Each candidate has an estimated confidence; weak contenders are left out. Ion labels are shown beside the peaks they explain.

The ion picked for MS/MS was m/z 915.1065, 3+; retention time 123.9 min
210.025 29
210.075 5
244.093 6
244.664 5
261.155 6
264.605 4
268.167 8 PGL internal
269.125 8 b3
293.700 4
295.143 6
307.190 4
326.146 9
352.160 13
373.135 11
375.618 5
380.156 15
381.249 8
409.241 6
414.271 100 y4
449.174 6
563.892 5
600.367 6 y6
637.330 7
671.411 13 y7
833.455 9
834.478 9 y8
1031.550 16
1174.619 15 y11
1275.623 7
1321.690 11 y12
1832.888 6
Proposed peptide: PNGASAGVGAQHSQC(cam)FGPWYASVPGLK, probability 90%
PTMs: carbamidomethylation on C15
Theoretical neutral mass: 2742.2973 Da
Matched intensity: 47%
Cleavages seen: 7 of 26
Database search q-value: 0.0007
From protein: Pyruvate dehydrogenase E1 component subunit beta (LtaPh_2518000, A0A640KP99)
Cleavage: one end was not made by the enzyme
Order not shown by the fragments: P1-G3, A4-C15, G17-W19, S22-V23, P24-K27

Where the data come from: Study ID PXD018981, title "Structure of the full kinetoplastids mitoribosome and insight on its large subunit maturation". The study's record names Leishmania tarentolae and Trypanosoma cruzi cruzi. Digest: trypsin. Measured on Q Exactive.